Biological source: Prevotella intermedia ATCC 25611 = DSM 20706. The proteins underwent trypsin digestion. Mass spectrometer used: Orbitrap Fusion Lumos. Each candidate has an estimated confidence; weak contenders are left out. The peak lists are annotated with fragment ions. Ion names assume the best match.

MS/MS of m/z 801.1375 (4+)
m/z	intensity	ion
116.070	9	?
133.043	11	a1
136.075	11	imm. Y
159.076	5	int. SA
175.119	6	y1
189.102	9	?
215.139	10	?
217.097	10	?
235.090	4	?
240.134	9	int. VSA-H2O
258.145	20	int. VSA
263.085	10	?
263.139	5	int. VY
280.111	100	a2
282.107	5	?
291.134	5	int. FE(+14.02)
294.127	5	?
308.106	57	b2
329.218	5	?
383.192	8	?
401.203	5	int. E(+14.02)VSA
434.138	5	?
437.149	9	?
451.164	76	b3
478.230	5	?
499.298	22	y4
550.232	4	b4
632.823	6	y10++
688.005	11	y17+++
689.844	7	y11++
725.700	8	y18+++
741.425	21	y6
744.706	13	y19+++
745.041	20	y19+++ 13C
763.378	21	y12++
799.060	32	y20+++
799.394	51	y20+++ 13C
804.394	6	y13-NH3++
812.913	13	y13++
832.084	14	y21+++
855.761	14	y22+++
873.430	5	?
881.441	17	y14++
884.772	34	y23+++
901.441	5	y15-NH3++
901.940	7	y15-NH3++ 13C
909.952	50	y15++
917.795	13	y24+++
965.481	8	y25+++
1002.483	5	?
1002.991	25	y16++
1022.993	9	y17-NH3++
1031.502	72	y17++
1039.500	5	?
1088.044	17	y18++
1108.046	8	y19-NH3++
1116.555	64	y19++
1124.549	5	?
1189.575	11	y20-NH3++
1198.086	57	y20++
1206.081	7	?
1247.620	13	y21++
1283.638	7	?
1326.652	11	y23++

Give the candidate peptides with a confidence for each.
  C(+57.02)FE(+14.02)VSAVYGLGWGHVFNHRDDLEPINR	0.90

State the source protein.
OmpA family protein (CTM50_12445, A0A2D3NE96), residues 116 to 142; the same sequence is also encoded elsewhere (other genes: 5).

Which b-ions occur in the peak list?
b2, b3 and b4.

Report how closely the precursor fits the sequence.
Since the calculated m/z is 801.1385, the error works out to -1.3 ppm.